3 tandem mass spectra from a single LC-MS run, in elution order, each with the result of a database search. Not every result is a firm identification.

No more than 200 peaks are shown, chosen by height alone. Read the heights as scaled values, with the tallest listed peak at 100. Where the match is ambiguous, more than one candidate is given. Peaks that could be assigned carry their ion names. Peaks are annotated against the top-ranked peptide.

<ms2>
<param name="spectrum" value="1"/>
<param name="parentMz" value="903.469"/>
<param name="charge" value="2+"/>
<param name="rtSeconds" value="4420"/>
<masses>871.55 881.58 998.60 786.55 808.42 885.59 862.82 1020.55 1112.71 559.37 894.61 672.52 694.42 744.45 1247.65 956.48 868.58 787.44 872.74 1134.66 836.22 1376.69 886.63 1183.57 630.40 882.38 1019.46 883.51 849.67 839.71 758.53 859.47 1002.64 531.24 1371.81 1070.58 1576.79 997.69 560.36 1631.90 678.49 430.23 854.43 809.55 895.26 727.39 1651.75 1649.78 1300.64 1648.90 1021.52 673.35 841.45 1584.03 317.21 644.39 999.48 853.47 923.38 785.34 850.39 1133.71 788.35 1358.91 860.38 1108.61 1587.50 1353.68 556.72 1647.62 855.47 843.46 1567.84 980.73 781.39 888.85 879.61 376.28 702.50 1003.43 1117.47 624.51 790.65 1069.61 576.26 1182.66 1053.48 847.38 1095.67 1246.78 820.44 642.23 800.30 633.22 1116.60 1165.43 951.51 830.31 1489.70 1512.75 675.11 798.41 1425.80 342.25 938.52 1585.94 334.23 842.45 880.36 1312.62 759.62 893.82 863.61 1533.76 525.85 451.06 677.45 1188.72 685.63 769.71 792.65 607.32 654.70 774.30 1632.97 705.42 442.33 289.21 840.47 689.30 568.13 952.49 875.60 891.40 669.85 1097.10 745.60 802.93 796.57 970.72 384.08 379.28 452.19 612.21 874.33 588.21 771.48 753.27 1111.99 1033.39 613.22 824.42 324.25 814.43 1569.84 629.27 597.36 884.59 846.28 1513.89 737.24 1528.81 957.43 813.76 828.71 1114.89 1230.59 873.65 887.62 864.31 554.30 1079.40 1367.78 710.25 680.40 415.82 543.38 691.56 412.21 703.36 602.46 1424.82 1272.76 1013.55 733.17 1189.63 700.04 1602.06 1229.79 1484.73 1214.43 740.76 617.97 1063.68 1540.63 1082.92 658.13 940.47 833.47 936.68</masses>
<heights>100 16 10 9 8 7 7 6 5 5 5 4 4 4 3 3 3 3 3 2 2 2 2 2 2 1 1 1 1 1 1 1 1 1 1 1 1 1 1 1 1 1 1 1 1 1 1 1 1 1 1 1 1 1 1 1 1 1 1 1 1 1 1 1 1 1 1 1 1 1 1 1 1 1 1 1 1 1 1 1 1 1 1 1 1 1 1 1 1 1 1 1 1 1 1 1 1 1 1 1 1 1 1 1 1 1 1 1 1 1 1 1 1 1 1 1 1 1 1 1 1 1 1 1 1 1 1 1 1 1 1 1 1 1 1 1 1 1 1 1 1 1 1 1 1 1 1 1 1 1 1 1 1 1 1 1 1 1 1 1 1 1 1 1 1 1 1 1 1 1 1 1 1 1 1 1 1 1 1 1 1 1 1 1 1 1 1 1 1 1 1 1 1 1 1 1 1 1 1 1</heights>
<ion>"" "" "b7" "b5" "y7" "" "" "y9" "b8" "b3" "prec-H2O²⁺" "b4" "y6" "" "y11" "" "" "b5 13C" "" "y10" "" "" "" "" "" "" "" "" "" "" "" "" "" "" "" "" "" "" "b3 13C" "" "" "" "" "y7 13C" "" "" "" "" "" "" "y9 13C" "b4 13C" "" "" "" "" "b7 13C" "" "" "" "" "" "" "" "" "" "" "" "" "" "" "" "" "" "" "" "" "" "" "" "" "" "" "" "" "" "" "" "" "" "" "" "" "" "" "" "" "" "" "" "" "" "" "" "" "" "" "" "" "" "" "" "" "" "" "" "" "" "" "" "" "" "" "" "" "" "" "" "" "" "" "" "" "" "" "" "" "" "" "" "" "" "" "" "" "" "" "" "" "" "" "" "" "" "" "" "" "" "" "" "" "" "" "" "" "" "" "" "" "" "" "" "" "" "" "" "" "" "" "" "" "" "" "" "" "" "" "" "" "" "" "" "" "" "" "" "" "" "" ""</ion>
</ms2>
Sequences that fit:
- [TMT6plex]-SLELNPN[Deamidated]NSTAM[Oxidation]LR	90%
Explained intensity: 24% | Cleavages seen: 5 of 13 | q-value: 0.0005 | Measured neutral mass: 1804.923 Da

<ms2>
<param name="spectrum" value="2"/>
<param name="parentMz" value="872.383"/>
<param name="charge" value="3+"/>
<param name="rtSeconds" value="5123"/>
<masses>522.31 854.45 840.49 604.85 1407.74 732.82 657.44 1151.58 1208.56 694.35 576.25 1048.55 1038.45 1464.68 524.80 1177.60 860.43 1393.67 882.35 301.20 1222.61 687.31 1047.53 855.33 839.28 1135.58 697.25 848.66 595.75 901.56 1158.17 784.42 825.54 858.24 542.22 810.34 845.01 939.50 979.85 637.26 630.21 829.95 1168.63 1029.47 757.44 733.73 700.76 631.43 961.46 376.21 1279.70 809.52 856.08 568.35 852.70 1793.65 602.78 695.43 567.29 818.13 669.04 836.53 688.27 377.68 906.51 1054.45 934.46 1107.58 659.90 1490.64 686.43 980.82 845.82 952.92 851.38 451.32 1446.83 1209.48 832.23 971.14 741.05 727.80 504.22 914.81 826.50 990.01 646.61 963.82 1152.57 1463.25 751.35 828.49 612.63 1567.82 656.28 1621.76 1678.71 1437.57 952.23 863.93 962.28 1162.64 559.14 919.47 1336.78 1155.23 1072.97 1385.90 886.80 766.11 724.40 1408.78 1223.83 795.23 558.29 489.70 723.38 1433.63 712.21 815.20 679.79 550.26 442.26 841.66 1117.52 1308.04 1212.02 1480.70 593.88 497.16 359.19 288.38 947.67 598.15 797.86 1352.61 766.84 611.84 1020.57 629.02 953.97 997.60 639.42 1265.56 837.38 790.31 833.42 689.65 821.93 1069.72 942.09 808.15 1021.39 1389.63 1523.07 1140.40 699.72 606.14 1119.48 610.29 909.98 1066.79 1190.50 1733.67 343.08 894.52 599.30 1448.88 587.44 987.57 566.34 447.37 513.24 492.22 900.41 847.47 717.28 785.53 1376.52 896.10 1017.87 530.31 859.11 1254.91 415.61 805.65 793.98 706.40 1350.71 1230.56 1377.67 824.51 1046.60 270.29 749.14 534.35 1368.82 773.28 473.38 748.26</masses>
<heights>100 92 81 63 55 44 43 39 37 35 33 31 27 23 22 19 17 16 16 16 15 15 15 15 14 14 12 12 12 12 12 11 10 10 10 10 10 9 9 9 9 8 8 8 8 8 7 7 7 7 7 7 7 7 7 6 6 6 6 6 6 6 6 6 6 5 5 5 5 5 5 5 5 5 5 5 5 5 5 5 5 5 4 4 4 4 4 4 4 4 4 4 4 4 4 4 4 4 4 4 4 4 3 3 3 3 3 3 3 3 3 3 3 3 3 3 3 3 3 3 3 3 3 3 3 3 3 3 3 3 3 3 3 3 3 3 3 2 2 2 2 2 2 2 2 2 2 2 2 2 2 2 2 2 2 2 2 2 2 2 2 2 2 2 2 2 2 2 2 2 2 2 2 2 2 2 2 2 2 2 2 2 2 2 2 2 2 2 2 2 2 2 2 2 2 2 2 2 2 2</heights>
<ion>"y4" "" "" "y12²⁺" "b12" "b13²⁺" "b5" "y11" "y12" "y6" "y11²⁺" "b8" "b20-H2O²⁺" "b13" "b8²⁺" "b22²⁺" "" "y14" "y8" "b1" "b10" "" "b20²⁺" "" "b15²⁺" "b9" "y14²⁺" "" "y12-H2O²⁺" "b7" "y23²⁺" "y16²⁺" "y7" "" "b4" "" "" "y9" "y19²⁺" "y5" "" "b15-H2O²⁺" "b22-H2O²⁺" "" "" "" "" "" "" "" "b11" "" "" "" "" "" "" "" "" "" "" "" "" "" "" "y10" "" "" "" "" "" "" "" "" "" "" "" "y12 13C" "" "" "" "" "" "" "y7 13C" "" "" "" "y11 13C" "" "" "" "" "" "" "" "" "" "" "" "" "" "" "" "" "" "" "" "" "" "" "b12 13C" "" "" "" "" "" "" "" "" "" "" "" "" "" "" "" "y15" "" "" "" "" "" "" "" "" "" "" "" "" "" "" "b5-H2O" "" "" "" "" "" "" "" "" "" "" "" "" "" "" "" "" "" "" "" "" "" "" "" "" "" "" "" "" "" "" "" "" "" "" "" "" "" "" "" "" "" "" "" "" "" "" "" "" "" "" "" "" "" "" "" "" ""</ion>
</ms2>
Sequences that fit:
- [TMT6plex]-APGSDPFM[Oxidation]SSGQGPN[Deamidated]GGMGDPYSR	98%
Explained intensity: 52% | Cleavages seen: 18 of 23 | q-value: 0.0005 | Measured neutral mass: 2614.127 Da

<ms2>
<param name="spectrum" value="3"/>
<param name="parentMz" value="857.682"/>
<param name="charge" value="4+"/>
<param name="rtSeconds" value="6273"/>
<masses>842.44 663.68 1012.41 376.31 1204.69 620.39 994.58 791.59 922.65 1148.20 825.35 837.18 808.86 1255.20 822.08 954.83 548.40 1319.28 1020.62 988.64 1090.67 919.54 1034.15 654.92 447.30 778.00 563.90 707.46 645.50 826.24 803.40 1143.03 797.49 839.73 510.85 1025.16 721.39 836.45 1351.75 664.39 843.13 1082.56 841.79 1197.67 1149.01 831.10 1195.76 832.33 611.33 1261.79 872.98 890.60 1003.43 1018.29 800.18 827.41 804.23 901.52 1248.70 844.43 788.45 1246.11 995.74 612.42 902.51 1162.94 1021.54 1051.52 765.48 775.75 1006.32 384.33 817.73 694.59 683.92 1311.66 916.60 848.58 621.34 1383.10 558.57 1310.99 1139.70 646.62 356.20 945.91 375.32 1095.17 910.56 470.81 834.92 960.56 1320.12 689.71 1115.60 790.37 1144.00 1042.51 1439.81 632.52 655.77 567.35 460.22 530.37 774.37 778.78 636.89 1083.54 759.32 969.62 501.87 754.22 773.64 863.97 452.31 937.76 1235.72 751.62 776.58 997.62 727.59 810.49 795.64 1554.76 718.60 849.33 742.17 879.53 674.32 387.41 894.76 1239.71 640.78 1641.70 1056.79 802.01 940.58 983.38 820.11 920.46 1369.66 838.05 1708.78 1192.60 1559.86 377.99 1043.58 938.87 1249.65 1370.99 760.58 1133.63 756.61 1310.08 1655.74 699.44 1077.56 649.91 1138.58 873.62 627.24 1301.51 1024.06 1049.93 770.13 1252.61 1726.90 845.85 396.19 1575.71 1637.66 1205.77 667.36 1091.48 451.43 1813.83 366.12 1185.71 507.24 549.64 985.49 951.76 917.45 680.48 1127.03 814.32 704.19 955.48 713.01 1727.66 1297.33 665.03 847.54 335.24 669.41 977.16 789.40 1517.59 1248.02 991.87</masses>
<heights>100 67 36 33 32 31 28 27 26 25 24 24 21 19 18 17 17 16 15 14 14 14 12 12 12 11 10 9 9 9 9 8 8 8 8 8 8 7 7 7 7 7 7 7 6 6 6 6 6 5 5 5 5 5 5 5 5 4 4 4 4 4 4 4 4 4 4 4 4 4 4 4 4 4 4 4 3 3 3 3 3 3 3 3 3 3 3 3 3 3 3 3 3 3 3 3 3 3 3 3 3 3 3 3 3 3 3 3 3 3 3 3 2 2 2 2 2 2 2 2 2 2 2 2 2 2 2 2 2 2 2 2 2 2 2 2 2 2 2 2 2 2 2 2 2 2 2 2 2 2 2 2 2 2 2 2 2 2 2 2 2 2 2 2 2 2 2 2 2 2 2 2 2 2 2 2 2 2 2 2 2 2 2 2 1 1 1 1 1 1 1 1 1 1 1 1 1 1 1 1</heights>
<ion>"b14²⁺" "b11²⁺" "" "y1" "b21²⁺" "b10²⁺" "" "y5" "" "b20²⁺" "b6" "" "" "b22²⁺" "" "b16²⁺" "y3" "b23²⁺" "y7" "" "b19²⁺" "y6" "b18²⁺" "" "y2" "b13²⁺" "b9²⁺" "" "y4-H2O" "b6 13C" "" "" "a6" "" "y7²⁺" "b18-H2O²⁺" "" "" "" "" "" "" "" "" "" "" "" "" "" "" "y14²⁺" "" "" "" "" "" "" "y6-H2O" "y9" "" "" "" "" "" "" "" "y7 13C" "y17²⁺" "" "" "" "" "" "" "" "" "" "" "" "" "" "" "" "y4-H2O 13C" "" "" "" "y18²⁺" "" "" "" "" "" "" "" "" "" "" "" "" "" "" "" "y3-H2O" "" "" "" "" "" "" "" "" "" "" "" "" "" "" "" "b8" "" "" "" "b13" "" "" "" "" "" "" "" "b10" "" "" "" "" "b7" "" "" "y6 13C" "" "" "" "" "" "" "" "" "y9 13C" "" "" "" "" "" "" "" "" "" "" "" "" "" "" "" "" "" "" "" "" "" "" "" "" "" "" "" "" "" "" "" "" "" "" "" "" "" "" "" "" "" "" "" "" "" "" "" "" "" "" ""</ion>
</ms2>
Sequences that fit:
- [TMT6plex]-TSNHVGN[Deamidated]GEISPMEPQGTLDITQQDTAK[TMT6plex]	80%
- [TMT6plex]-TSN[Deamidated]HVGNGEISPMEPQGTLDITQQDTAK[TMT6plex]	10%
The site of the modification is ambiguous.
Measured neutral mass: 3426.699 Da

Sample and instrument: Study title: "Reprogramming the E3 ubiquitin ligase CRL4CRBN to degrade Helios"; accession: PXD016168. Organism: Homo sapiens. The sample: run type: fraction series; strain: Jurkat; material: cells; health: T-cell acute lymphoblastic leukemia cell line; time: 4 hours; tmt channels: vehicle (DMSO) x3, ALV1 1 µM, ALV2 1 µM; fraction: 15. The protease here was trypsin. Instrument and fragmentation method: Orbitrap Fusion Lumos, CID. Fragment masses are of low resolution, good to about 0.5 m/z.